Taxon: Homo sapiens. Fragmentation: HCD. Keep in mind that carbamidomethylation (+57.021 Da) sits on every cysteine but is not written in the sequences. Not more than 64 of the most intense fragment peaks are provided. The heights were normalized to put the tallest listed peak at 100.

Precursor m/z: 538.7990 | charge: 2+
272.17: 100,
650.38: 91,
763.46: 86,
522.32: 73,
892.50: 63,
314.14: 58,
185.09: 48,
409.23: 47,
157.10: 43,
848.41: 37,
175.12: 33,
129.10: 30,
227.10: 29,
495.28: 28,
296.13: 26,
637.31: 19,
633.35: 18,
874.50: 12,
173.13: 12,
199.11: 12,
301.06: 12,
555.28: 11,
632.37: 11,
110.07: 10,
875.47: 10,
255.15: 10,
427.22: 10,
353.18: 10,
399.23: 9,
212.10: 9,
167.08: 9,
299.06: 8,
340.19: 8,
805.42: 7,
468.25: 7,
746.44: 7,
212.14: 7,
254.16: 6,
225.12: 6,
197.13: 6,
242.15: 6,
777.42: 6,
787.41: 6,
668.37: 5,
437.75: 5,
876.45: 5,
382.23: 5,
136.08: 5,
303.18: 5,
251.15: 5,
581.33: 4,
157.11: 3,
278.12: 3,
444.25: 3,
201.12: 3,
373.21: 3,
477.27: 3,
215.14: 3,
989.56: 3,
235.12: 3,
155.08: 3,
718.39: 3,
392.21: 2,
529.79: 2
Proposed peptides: {"SPELQLHPR": "almost certain, 99%"}
Mods: none; Matched intensity: 82%; From protein: Neuropeptide B (NPB, Q8NG41); Residues: 71-79; Taxon: Homo sapiens; Precursor neutral mass: 1075.583 Da; Order not fixed by the main ion series: none
Fragment assignments:
272.17: 100 = y2,
650.38: 91 = y5,
763.46: 86 = y6,
522.32: 73 = y4,
892.50: 63 = y7,
314.14: 58 = b3,
185.09: 48 = b2,
409.23: 47 = y3,
157.10: 43 = a2,
848.41: 37 = unknown,
175.12: 33 = y1,
129.10: 30 = unknown,
227.10: 29 = int(PE),
495.28: 28 = y8 2+,
296.13: 26 = b3-H2O,
637.31: 19 = unknown,
633.35: 18 = y5-NH3,
874.50: 12 = y7-H2O,
173.13: 12 = unknown,
199.11: 12 = int(PE-CO),
301.06: 12 = unknown,
555.28: 11 = b5,
632.37: 11 = unknown,
110.07: 10 = imm H,
875.47: 10 = y7-NH3,
255.15: 10 = y2-NH3,
427.22: 10 = b4,
353.18: 10 = unknown,
399.23: 9 = a4,
212.10: 9 = unknown,
167.08: 9 = b2-H2O,
299.06: 8 = unknown,
340.19: 8 = int(PEL),
805.42: 7 = b7,
468.25: 7 = int(PELQ),
746.44: 7 = y6-NH3,
212.14: 7 = unknown,
254.16: 6 = y2-H2O,
225.12: 6 = unknown,
197.13: 6 = unknown,
242.15: 6 = int(LQ),
777.42: 6 = a7,
787.41: 6 = b7-H2O,
668.37: 5 = b6,
437.75: 5 = y7-H2O 2+,
876.45: 5 = unknown,
382.23: 5 = y6 2+,
136.08: 5 = unknown,
303.18: 5 = unknown,
251.15: 5 = int(LH),
581.33: 4 = int(PELQL),
157.11: 3 = y1-H2O,
278.12: 3 = unknown,
444.25: 3 = unknown,
201.12: 3 = unknown,
373.21: 3 = unknown,
477.27: 3 = unknown,
215.14: 3 = unknown,
989.56: 3 = y8,
235.12: 3 = int(HP),
155.08: 3 = unknown,
718.39: 3 = int(PELQLH),
392.21: 2 = y3-NH3,
529.79: 2 = p-H2O 2+